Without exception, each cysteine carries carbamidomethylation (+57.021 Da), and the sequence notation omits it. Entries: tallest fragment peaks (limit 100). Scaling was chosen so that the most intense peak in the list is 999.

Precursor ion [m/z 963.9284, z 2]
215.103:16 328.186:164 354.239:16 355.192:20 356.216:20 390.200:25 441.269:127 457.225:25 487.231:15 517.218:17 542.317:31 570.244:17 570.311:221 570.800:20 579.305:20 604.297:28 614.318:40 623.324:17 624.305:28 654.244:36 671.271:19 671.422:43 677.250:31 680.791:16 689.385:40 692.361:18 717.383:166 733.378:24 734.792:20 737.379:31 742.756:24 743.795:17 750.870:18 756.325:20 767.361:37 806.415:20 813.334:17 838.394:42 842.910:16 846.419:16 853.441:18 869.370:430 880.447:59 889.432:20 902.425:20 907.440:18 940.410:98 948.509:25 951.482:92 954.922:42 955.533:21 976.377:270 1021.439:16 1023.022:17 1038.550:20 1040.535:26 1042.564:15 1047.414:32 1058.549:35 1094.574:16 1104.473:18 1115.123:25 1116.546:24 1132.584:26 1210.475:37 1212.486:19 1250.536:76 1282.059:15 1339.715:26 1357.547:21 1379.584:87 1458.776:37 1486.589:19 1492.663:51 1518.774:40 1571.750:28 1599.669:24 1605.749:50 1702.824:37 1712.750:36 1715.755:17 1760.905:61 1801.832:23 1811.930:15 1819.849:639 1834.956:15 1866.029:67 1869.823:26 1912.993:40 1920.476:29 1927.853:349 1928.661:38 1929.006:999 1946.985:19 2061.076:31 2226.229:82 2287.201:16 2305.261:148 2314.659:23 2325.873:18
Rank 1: DVILQDDDVECTM[+15.9949]TEK [60%]
Observed mass: 1925.842 Da
Matched peaks:
- 1486.589: y12
- 743.795: y12^2
- 1599.669: y13
- 1712.750: y14
- 215.103: b2
- 328.186: b3
- 441.269: b4
- 734.792: y12-H2O^2
- 954.922: parent-H2O^2

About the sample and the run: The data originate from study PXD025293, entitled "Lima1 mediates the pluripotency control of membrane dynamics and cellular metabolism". The origin of the sample is Mus musculus. Experimental condition: treatment: proximity-dependent biotinylation of Lima1 interactors; extract: anti-biotin antibody enrichment of biotinylated peptides. Enzyme used for proteolysis: trypsin. Measurements were performed with timsTOF Pro as the instrument. These are deconvoluted peaks, so an ion of higher charge, the precursor included, can appear at its 1+ m/z.